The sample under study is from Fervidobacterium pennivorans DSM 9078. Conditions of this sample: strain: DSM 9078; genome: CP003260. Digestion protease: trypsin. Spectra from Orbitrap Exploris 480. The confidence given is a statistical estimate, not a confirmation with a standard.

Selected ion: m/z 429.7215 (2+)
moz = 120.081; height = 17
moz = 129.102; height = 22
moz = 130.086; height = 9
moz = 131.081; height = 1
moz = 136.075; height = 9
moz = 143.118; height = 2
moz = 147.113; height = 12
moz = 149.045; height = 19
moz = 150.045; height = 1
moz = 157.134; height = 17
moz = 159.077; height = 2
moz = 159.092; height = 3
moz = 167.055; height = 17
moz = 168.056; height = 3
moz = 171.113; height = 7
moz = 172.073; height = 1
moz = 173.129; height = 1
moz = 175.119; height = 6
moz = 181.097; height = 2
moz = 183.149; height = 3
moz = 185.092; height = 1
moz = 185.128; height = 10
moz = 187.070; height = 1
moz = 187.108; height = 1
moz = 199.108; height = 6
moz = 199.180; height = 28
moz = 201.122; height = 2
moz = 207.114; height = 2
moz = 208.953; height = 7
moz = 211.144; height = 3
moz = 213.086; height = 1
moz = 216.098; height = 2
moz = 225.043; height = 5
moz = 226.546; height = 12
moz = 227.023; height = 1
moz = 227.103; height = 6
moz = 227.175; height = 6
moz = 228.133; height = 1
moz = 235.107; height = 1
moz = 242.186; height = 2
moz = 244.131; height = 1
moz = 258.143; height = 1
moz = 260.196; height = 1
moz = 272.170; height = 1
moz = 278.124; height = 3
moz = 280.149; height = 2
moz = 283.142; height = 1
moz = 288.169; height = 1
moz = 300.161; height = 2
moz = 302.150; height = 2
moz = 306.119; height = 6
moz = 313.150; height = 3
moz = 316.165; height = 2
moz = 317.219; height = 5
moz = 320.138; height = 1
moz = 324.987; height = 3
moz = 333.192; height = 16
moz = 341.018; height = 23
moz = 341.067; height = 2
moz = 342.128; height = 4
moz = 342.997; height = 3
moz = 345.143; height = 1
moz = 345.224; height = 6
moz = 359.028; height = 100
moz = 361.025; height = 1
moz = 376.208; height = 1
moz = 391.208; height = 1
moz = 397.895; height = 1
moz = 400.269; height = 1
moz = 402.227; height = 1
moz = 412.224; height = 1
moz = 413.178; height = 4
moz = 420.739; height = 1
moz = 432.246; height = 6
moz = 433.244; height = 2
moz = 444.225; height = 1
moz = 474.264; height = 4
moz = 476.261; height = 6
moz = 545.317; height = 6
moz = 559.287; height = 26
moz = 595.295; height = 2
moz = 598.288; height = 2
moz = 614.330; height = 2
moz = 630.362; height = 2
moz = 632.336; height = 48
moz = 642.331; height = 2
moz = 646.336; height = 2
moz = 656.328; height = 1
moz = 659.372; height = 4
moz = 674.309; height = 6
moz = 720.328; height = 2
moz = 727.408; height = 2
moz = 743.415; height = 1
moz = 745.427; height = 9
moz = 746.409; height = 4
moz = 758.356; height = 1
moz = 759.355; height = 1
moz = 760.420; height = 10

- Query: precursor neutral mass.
  By the relation M = (m/z − 1.00728) × 2, M is 857.428 Da.

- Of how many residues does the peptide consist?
  The peptide has 7 residues.

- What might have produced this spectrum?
  LADPEWK
Reliability: 85%

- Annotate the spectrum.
  y4: 559.29
y1-H2O: 129.10
a2: 157.13
y2: 333.19
y1: 147.11
b2: 185.13
y1-NH3: 130.09
y5: 674.31
W immonium: 159.09
y2-NH3: 316.17
y4^2+: 280.15
y3-H2O: 444.23

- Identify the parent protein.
  Carbohydrate ABC transporter substrate-binding protein, CUT1 family (Ferpe_0815, H9UBN8), residues 99 to 105.